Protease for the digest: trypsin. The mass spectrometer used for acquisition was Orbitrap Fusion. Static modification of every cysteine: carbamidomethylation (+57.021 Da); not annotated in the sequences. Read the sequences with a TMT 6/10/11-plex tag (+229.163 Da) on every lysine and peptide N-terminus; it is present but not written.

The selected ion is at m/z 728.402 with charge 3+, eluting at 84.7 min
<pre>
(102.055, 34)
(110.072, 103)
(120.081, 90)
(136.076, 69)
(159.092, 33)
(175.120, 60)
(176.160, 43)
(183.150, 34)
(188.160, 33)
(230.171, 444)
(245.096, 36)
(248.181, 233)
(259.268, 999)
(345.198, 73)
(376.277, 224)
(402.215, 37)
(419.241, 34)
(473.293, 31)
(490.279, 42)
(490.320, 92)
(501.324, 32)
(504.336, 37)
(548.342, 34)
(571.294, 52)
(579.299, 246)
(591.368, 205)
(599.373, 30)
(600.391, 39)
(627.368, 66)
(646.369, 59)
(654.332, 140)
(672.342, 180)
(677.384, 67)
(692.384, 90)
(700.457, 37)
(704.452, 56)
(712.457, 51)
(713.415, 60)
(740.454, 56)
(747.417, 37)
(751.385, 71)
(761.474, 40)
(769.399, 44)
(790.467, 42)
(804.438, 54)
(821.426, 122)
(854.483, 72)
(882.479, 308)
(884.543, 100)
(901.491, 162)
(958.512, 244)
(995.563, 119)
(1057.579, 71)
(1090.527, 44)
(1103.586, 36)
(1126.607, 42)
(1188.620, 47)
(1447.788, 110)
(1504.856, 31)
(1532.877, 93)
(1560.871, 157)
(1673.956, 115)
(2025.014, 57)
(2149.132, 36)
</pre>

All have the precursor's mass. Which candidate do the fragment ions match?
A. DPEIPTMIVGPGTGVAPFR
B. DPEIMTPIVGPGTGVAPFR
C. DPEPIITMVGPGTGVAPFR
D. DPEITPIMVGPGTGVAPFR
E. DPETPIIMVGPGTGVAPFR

Answer: E (DPETPIIMVGPGTGVAPFR).

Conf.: 0.90
Peak annotations: [(102.06, "imm. E"), (120.08, "imm. F"), (175.12, "y1"), (230.17, "tag ion"), (345.20, "b1"), (402.22, "y3-NH3"), (419.24, "y3"), (490.28, "y4"), (571.29, "b3"), (646.37, "y6"), (654.33, "b4-H2O"), (672.34, "b4"), (747.42, "y7"), (751.39, "b5-H2O"), (769.40, "b5"), (804.44, "y8"), (854.48, "a6"), (882.48, "b6"), (901.49, "y9"), (958.51, "y10"), (995.56, "b7"), (1057.58, "y11"), (1126.61, "b8"), (1188.62, "y12")]